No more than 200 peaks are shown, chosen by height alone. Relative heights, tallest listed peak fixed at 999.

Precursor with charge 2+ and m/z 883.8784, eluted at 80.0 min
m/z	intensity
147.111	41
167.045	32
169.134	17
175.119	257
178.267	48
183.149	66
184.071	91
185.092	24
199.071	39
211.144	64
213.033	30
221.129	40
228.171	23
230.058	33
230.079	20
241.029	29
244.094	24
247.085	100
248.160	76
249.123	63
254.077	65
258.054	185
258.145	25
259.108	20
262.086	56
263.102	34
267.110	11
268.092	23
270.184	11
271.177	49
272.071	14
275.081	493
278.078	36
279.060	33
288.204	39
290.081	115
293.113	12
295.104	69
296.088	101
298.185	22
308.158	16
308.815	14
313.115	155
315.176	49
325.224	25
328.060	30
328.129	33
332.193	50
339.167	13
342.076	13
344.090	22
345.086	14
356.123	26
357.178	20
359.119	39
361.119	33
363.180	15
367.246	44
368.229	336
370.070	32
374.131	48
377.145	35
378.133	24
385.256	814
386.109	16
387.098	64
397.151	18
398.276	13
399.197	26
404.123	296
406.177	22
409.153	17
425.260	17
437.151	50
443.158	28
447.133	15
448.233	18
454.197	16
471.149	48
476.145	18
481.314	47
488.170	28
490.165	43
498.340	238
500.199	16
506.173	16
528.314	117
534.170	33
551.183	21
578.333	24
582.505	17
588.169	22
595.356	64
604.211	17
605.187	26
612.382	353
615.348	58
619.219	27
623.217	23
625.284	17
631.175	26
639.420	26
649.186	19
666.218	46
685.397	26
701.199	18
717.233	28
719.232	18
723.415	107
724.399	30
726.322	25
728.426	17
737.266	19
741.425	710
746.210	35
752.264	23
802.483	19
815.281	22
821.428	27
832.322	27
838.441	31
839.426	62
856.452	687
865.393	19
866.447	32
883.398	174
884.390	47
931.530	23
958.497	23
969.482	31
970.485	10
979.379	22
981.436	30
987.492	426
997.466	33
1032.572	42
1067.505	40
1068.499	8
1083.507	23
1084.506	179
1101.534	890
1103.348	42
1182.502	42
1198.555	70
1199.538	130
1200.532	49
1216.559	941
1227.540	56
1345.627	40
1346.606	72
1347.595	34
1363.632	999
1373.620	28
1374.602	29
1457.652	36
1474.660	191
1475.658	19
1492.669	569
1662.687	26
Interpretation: NC[Carbamidomethyl]EFDNMDENLPIR
Match probability: 99%
Modified residues: carbamidomethylation on C2 | Calculated mass: 1765.7400 Da | Matched intensity: 75% | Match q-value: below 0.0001 | Measured neutral mass: 1765.742 Da | Stretches of unproven order: N1-C2
Peak identities: y1 (175.12), int. LP-CO (183.15), int. LP (211.14), int. EN (244.09), a2 (247.09), b2-NH3 (258.05), int. C[Carbamidomethyl]E-CO (262.09), int. FD (263.10), y2-NH3 (271.18), int. C[Carbamidomethyl]E-H2O (272.07), b2 (275.08), y2 (288.20), int. C[Carbamidomethyl]E (290.08), int. ENL-H2O (339.17), int. ENL (357.18), int. DEN (359.12), int. DNM (361.12), y3-H2O (367.25), y3-NH3 (368.23), int. FDN (377.15), y3 (385.26), b3-H2O (386.11), b3-NH3 (387.10), b3 (404.12), int. C[Carbamidomethyl]EF (437.15), int. DNMD (476.15), y4-NH3 (481.31), y4 (498.34), b4-NH3 (534.17), y5-NH3 (595.36), y5 (612.38), b5-NH3 (649.19), b5 (666.22), y6-H2O (723.42), y6-NH3 (724.40), y6 (741.43), y7-H2O (838.44), y7-NH3 (839.43), y7 (856.45), y8-H2O (969.48), y8-H2O+i (970.49), y8 (987.49), y9-NH3 (1084.51), y9 (1101.53), y10-H2O (1198.56), y10-NH3 (1199.54), y10-NH3+i (1200.53), y10 (1216.56), y11-H2O (1345.63), y11-NH3 (1346.61), y11 (1363.63), y12-H2O (1474.66), y12-H2O+i (1475.66), y12 (1492.67)

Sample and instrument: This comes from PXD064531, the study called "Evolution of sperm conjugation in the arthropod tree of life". Sample details: organism: Cuerna striata; material: spermatostyles (pooled from several males); extract: SDS-PAGE gel slice, in-gel tryptic digest; fraction: gel slice 4. The digesting enzyme was trypsin. Analysis was carried out on Orbitrap Fusion Lumos.